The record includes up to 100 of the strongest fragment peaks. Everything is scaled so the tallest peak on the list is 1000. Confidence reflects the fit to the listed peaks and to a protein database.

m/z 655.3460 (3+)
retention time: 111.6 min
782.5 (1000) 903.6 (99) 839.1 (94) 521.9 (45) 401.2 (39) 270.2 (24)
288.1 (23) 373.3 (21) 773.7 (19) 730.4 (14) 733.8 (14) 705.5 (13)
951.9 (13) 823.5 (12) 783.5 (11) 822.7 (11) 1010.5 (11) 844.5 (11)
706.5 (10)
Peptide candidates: {"ASEIPSIAITHNPDVFPR": "90%"}
Elemental formula: C88H138N24O27 | Mass error: -0.1 ppm | Share of listed intensity explained: 88% | Backbone bonds with an ion: 3 of 17 | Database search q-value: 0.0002 | Protein match: Phosphoesterase (Bd3503, Q6MHN7) | Residues: 181-198 | Organism: Bdellovibrio bacteriovorus | Measured neutral mass: 1963.016 Da
Explained peaks: {"y14 2+": 782.5, "y14 3+": 521.9, "y15 2+": 839.1, "y16 2+": 903.6, "b3": 288.1, "b3-H2O": 270.2, "a4": 373.3}

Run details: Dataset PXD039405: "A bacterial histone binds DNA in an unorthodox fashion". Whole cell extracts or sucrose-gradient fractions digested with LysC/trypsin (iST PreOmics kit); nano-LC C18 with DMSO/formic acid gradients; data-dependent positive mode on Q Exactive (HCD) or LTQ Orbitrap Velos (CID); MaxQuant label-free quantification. The sample: organism: Bdellovibrio bacteriovorus; material: cells; extract: sucrose gradient top fraction (soluble cytosolic proteins); method: LTQ Orbitrap Velos, CID, 120 min stepped gradient. The enzyme used for digestion was trypsin. Method used for fragmentation: CID. Expect fragment mass errors of up to 0.5 m/z.